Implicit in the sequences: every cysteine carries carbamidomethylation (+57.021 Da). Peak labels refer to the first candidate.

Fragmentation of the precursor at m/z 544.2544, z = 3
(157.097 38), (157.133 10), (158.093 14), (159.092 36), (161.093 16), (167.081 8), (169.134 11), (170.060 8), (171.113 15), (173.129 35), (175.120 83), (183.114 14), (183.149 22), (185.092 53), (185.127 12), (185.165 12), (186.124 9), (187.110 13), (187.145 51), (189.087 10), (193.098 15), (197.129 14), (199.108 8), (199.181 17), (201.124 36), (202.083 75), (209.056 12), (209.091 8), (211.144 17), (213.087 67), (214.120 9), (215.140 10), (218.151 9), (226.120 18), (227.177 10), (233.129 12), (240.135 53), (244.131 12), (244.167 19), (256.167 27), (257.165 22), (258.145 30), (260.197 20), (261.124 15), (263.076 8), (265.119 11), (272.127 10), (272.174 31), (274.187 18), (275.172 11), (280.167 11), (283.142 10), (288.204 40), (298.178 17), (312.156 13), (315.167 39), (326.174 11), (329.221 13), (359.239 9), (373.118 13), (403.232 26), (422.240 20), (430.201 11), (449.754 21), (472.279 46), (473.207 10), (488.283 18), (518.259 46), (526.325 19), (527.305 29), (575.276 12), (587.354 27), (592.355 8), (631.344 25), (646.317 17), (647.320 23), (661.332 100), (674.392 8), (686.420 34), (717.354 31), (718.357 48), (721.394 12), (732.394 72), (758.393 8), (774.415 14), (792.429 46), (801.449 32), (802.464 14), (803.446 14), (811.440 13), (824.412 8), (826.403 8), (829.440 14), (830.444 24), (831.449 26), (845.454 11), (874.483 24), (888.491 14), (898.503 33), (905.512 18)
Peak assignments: 175.120 = y1 +R | 274.187 = y2 +V | 403.232 = y3 +E | 518.259 = y4 +N[Deamidated] | 631.344 = y5 +L | 732.394 = y6 +T | 829.440 = y7 +P | 244.131 = b2 +DK | 430.201 = b3 +W | 158.093 = y1-NH3 | 257.165 = y2-NH3 | 811.440 = y7-H2O | 226.120 = b2-H2O | 159.092 = W immonium
Leading candidate: DKWPDCPTLN[Deamidated]EVR, 0.99
Modifications: deamidation on N10 | Calculated monoisotopic mass: 1629.7457 Da | Precursor mass error: -2.7 ppm | Backbone bonds with an ion: 9 of 12 | Taxon: Bombyx mori

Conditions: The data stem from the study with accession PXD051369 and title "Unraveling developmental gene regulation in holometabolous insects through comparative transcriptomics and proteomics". The biological source of the sample is Bombyx mori. Recorded for this sample: material: whole animal; time: pupa, day 3 post-pupation; stage: pupa. Cleaved with trypsin. The instrument in this experiment was Orbitrap Exploris 480; ions were fragmented by HCD.